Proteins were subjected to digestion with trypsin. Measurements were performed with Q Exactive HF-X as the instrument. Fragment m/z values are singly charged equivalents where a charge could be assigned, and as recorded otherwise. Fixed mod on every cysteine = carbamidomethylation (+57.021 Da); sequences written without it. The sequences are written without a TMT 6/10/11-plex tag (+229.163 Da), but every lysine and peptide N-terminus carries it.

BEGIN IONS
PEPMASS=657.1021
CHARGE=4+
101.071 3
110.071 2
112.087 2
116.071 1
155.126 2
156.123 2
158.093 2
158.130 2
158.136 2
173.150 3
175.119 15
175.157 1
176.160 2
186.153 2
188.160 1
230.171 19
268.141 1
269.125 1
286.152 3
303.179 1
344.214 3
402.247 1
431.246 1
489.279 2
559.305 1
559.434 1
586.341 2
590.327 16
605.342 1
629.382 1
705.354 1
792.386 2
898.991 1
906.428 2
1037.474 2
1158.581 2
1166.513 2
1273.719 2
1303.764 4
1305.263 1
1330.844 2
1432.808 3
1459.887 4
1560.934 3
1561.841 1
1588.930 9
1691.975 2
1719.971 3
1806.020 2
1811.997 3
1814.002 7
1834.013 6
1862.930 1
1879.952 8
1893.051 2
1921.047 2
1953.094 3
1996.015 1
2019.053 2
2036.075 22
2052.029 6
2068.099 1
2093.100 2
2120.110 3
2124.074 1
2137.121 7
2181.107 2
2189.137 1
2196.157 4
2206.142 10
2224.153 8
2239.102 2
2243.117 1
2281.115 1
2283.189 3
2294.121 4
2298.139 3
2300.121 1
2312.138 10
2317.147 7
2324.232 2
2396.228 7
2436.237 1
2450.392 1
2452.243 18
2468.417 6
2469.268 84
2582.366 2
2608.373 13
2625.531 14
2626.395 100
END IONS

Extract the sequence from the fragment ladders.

The precursor sits at m/z 657.1021 with charge 4+, so the neutral mass is 2624.379 Da.

Beginning at water plus a proton (19.018), read the y ions from the C-terminus:
y1 175.119: +156.101 = R
y2 303.179: +128.060 = Q
y3 402.247: +99.068 = V
y4 489.279: +87.032 = S
y5 590.327: +101.048 = T
y6 705.354: +115.027 = D
y7 792.386: +87.032 = S
y8 906.428: +114.042 = N
y9 1037.474: +131.046 = M
y10 1166.513: +129.039 = E
Mass difference, last y ion to MH+: 1458.87 = a gap of unknown composition

Beginning at a proton (1.007), read the b ions from the N-terminus:
b1 344.214: +343.207 = N with the terminal +229.16
b2 431.246: +87.032 = S
b3 559.305: +128.059 = Q
b(n) 1330.844: +771.539 = a gap of unknown composition
b(n) 1459.887: +129.043 = E
b(n) 1588.930: +129.043 = E
b(n) 1719.971: +131.041 = M
b(n) 1834.013: +114.042 = N
b(n) 1921.047: +87.034 = S
b(n) 2036.075: +115.028 = D
b(n) 2137.121: +101.046 = T
b(n) 2224.153: +87.032 = S
Between the last b ion and the whole peptide (MH+ - H2O): 383.22 = a gap of unknown composition

What the steps support is NSQ<771.539>EEMNSDTSVQR; they leave the rest open.

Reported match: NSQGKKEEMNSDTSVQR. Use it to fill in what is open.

771.539: GK(tmt)K(tmt), 771.537 by calculation
Peptide mass: 2624.380 Da (calculated).

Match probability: 99%
Fragment assignments:
- y1, 175.119
- y2, 303.179
- y3, 402.247
- y4, 489.279
- y5, 590.327
- y6, 705.354
- y7, 792.386
- y8, 906.428
- y9, 1037.474
- y10, 1166.513
- b1, 344.214
- b2, 431.246
- b3, 559.305
- b6, 1330.844
- b7, 1459.887
- b8, 1588.930
- b9, 1719.971
- b10, 1834.013
- b11, 1921.047
- b12, 2036.075
- b13, 2137.121
- b14, 2224.153
- y1-NH3, 158.093
- y2-NH3, 286.152
- b12-NH3, 2019.053
- b13-NH3, 2120.110
- b14-H2O, 2206.142
- a8, 1560.934
- a9, 1691.975
- a10, 1806.020
- a11, 1893.051
- a14, 2196.157
- imm Q, 101.071
- imm R-NH3, 112.087
- tag ion, 230.171